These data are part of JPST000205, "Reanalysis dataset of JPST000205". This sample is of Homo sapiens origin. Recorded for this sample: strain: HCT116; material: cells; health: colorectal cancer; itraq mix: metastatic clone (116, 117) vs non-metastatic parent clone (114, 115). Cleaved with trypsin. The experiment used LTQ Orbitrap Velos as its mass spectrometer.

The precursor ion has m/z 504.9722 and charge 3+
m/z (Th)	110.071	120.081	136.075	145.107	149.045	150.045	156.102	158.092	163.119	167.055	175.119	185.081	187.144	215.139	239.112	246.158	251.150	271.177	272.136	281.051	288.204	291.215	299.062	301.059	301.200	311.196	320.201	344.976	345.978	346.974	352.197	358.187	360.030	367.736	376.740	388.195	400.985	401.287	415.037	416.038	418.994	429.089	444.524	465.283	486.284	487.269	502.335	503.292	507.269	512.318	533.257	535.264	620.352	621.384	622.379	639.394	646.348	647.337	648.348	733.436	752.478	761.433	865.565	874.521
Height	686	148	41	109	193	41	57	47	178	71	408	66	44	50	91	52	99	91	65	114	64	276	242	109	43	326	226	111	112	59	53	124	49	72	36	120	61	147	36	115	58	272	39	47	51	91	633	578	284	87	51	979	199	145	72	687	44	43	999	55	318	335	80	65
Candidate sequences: {"[+144.1021]-EGGFLLLHTLLR": "near certain"}
Formula: C68[13C]3H117N18[15N]O17
Theoretical neutral mass: 1511.8946 Da
Precursor error: +0.1 ppm
Share of listed intensity explained: 67%
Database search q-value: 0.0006
Organism: Homo sapiens
Ions assigned: 110.071 = Imm-H, 120.081 = Imm-F, 158.092 = y1-NH3, 175.119 = y1, 187.144 = int TL-CO, 215.139 = int TL, 239.112 = int HT, 246.158 = a1, 251.150 = int LH, 271.177 = y2-NH3, 288.204 = y2, 311.196 = y5-H2O²⁺, 320.201 = y5²⁺, 352.197 = int LHT, 367.736 = y6-H2O²⁺, 376.740 = y6²⁺, 388.195 = b3, 401.287 = y3, 465.283 = int LLHT, 502.335 = y4, 507.269 = a4, 535.264 = b4, 620.352 = a5, 621.384 = y5-H2O, 639.394 = y5, 648.348 = b5, 733.436 = a6, 752.478 = y6, 761.433 = b6, 865.565 = y7, 874.521 = b7